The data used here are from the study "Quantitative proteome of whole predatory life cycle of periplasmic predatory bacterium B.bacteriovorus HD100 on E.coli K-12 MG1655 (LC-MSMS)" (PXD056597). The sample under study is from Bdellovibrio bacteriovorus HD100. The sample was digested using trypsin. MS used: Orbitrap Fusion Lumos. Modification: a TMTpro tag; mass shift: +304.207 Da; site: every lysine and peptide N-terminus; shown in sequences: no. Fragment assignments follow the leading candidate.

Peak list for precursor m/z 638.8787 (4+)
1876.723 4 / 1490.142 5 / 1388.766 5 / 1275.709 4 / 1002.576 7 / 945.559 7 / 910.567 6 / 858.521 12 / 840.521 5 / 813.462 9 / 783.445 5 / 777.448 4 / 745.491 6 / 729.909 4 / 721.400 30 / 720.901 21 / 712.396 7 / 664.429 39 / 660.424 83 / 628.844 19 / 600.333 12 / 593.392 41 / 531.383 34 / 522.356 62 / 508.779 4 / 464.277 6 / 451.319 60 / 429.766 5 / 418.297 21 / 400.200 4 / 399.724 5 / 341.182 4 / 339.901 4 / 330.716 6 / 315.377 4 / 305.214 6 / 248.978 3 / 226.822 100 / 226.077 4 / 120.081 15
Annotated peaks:
y_1 +K: 451.319
y_2 +A: 522.356
y_3 +A: 593.392
y_4 +A: 664.429
y_6 +FV: 910.567
b_1 +I: 418.297
b_2 +I: 531.383
b_3 +E: 660.424
b_5 +PT: 858.521
b_6 +S: 945.559
b_7 +G: 1002.576
b_5-H2O: 840.521
imm F: 120.081
cleaved tag: 305.214
Candidates:
1. IIEPTSGNTGIALAFVAAAK [likely]
2. ILEPTSGNTGIALAFVAAAK [unlikely]
The sequence fits with Ile and with Leu.